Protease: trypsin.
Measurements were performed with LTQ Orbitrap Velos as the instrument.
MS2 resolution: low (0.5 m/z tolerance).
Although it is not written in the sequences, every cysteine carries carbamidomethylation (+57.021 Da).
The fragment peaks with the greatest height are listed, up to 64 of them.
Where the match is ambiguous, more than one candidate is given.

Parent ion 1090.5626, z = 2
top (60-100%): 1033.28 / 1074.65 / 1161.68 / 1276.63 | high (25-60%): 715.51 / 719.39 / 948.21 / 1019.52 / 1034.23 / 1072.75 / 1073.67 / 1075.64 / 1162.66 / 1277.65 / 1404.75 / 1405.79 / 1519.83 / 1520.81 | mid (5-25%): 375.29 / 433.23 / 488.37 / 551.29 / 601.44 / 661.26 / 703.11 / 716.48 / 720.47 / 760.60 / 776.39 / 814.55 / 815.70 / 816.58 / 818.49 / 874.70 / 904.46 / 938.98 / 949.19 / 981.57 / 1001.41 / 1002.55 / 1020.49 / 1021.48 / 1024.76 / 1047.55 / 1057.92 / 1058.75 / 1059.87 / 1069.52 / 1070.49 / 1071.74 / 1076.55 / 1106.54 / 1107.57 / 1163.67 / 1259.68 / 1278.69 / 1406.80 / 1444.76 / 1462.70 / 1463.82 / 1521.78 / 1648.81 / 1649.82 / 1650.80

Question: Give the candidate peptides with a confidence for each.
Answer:
* DGIFVEDKDSPYVNLIVTR (confidence 99%)

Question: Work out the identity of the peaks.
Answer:
- 375.29: y3
- 433.23: b4
- 488.37: y4
- 601.44: y5
- 661.26: b6
- 703.11: y12 2+
- 715.51: y6
- 716.48: y6 isotope
- 760.60: y13 2+
- 776.39: b7
- 814.55: y7
- 874.70: y15 2+
- 904.46: b8
- 938.98: y16-H2O 2+
- 948.21: y16 2+
- 1001.41: b9-H2O
- 1019.52: b9
- 1020.49: b9 isotope
- 1033.28: y18 2+
- 1074.65: y9
- 1075.64: y9 isotope
- 1106.54: b10
- 1107.57: b10 isotope
- 1161.68: y10
- 1162.66: y10 isotope
- 1259.68: y11-NH3
- 1276.63: y11
- 1277.65: y11 isotope
- 1404.75: y12
- 1405.79: y12 isotope
- 1519.83: y13
- 1520.81: y13 isotope
- 1648.81: y14
- 1649.82: y14 isotope

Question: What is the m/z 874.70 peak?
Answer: Ion: y15 2+. m/z: 874.70. Corresponds to the last 15 residues (VEDKDSPYVNLIVTR), charge 2+.

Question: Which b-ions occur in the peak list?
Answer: b4, b6, b7, b8, b9 and b10.